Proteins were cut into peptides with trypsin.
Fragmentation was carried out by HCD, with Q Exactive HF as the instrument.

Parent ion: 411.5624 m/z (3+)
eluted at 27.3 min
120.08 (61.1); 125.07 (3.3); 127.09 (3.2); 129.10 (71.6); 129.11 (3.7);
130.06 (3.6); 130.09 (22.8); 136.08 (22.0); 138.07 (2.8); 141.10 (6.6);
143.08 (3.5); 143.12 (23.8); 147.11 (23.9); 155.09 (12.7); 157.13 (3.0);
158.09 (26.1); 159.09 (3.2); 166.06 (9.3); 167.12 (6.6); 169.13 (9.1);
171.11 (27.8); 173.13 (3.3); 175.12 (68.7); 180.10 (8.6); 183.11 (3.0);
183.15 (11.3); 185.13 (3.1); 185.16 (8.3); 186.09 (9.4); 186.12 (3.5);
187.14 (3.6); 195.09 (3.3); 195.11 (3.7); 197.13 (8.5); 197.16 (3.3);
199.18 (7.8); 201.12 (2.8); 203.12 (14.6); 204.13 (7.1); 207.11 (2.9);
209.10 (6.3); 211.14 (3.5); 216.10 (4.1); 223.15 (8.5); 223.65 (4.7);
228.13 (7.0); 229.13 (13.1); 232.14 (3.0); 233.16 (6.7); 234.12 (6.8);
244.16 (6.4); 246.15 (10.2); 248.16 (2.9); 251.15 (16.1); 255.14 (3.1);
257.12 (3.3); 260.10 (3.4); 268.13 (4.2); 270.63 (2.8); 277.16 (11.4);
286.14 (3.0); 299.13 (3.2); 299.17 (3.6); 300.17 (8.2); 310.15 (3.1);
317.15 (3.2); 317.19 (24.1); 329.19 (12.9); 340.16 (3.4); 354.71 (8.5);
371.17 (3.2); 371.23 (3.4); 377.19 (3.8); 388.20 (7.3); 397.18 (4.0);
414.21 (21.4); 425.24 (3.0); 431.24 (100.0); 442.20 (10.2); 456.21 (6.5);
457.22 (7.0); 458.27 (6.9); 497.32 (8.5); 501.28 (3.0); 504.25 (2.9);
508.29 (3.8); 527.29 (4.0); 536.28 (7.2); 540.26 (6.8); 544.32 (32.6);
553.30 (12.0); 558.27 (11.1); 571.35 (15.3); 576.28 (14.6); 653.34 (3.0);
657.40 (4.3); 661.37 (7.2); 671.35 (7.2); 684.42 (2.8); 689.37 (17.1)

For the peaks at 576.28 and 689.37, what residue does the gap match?
The peaks are 113.09 apart, matching leucine or isoleucine (L/I) with residue mass 113.08.

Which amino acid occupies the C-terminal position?
That is arginine (R).

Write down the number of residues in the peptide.
The peptide has 11 residues.

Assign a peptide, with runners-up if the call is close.
#1 KMQSTLINAAR (99%)

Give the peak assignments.
* 431.24 = y4
* 175.12 = y1
* 544.32 = y5
* 158.09 = y1-NH3
* 317.19 = y3
* 414.21 = y4-NH3
* 689.37 = b6
* 576.28 = b5
* 229.13 = y2-NH3
* 558.27 = b5-H2O
* 246.15 = y2
* 300.17 = y3-NH3
* 388.20 = b3
* 661.37 = a6
* 671.35 = b6-H2O
* 457.22 = b4-H2O
* 657.40 = y6
* 527.29 = y5-NH3
* 129.11 = imm R
* 299.17 = internal INA
* 257.12 = internal NAA
* 371.17 = b3-NH3
* 317.15 = internal QST
* 299.13 = internal QST-H2O

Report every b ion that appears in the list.
b3, b5 and b6.